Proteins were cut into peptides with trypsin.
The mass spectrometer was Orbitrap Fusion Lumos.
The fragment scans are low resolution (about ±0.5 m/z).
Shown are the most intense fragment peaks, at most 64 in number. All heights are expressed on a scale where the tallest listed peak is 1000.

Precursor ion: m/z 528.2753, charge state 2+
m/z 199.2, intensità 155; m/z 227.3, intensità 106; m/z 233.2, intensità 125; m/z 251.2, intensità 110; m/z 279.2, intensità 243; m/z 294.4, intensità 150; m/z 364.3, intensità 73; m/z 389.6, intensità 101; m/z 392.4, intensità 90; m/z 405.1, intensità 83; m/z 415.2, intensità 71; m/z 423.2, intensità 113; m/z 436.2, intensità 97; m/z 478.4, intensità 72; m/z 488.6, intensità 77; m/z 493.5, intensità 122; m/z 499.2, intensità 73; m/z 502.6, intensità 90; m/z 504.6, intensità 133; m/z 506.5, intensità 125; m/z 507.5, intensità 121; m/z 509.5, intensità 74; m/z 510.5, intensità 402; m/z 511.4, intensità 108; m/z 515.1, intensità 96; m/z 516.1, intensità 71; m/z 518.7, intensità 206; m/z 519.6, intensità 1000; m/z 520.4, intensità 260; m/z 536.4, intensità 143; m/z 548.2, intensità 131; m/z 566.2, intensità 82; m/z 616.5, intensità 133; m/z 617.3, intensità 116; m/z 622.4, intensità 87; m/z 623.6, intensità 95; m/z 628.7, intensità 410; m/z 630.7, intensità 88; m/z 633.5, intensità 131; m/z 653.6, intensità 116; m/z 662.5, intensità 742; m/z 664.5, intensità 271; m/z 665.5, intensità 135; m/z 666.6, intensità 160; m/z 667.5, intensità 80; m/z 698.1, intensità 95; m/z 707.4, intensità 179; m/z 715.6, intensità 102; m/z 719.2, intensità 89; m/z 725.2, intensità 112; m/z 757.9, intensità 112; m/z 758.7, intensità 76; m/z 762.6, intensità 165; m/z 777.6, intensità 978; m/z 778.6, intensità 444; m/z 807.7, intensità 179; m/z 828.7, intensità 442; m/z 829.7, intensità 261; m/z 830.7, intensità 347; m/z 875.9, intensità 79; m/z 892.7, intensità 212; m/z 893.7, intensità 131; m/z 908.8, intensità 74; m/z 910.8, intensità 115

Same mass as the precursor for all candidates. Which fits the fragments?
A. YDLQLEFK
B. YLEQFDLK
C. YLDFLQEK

Candidate A: YDLQLEFK. Series b and y, matched ions: 12 for A, 1 for B and 3 for C.

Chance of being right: 99%
Fragment annotation: 251.2 a_2; 279.2 b_2; 294.4 y_2; 364.3 a_3; 389.6 y_6 2+; 392.4 b_3; 423.2 y_3; 519.6 precursor-H2O 2+; 536.4 y_4; 633.5 b_5; 664.5 y_5; 665.5 y_5 isotope; 762.6 b_6; 777.6 y_6; 778.6 y_6 isotope; 892.7 y_7; 893.7 y_7 isotope